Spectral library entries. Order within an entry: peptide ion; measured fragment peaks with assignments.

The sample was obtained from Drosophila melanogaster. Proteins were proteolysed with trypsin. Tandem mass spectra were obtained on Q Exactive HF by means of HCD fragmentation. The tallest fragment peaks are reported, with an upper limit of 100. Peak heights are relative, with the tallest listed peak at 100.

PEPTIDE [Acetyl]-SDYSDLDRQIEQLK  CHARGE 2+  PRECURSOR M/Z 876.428
{129.103, 40.55} [y1-H2O],
{130.087, 23.17} [y1-NH3],
{132.077, 33.65},
{136.076, 56.28} [imm(Y)],
{142.027, 11.48},
{144.077, 17.60},
{147.113, 45.98} [y1],
{152.886, 8.49},
{158.609, 7.31},
{159.093, 20.88},
{164.718, 11.21},
{173.742, 9.47},
{175.119, 14.86},
{187.999, 8.03},
{201.124, 8.98},
{209.056, 15.63},
{218.644, 25.60},
{221.411, 8.55},
{226.082, 55.85},
{242.149, 12.12},
{243.109, 91.26},
{255.110, 10.93},
{260.196, 22.79} [y2],
{268.165, 9.24},
{283.467, 9.22},
{303.483, 36.24},
{363.189, 26.54},
{369.178, 14.09},
{371.232, 20.77} [y3-NH3],
{373.149, 11.16},
{380.149, 12.87} [a3],
{388.259, 18.32} [y3],
{390.176, 10.33},
{408.142, 19.49} [b3],
{422.701, 12.43},
{457.774, 10.35} [y7++],
{476.268, 13.82},
{517.300, 24.80} [y4],
{571.833, 17.14} [y9++],
{590.318, 12.31},
{591.320, 13.21},
{661.358, 14.89},
{754.396, 36.85} [y12++],
{769.833, 15.80},
{770.048, 10.53},
{776.385, 26.09},
{777.386, 26.44},
{836.437, 10.47},
{867.427, 29.66} [precursor-H2O++],
{914.553, 11.79} [y7],
{939.443, 42.70},
{940.447, 45.12},
{994.427, 12.14} [b8],
{1013.548, 14.27},
{1071.505, 10.01},
{1085.528, 11.49},
{1122.473, 30.93} [b9],
{1127.528, 12.00},
{1135.578, 19.31},
{1136.571, 20.22},
{1182.547, 15.58},
{1183.549, 24.32},
{1185.558, 12.69},
{1207.562, 16.39} [a10],
{1235.549, 31.77} [b10],
{1251.575, 13.01},
{1252.565, 29.16},
{1253.585, 34.93},
{1257.708, 13.76},
{1264.606, 16.70},
{1265.616, 31.56},
{1287.583, 15.49},
{1298.580, 18.23},
{1299.555, 26.76},
{1344.728, 20.82} [y11],
{1364.603, 100.00} [b11],
{1399.645, 20.18},
{1400.658, 24.88},
{1492.656, 60.11} [b12],
{1577.711, 20.12},
{1605.732, 35.27} [b13]
Match confidence: confident